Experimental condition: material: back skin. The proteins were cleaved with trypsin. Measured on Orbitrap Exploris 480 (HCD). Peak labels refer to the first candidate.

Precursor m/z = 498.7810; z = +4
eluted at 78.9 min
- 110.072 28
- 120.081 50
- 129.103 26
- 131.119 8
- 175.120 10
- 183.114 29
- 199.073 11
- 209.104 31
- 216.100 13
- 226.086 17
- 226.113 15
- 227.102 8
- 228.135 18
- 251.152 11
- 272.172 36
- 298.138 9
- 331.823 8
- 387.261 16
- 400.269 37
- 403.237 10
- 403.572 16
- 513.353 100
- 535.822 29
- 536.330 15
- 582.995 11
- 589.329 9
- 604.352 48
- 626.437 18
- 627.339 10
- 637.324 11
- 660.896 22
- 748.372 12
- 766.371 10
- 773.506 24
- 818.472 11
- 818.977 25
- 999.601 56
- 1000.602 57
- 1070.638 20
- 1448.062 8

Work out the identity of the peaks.
175.120 (y1 +R), 272.172 (y2 +P), 400.269 (y3 +K), 513.353 (y4 +I), 626.437 (y5 +I), 773.506 (y6 +F), 387.261 (y6^2), 999.601 (y8 +PE), 1070.638 (y9 +A), 535.822 (y9^2), 604.352 (y10^2 +H), 403.237 (y10^3), 660.896 (y11^2 +L), 818.472 (y14^2 +DSL), 228.135 (b2 +LN), 209.104 (internal HA), 227.102 (internal PE), 251.152 (internal LH), 110.072 (immonium H), 120.081 (immonium F), 1000.602 (y8 13C)

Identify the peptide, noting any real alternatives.
LNEDSLLHAPEFIIKPR
P(correct): 99%

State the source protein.
Myomesin-1 isoform X1 (MYOM1, A0ABM5GB75, Pogona vitticeps), residues 243 to 259.

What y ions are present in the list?
y1, y2, y3, y4, y5, y6, y8, y9, y10, y11 and y14.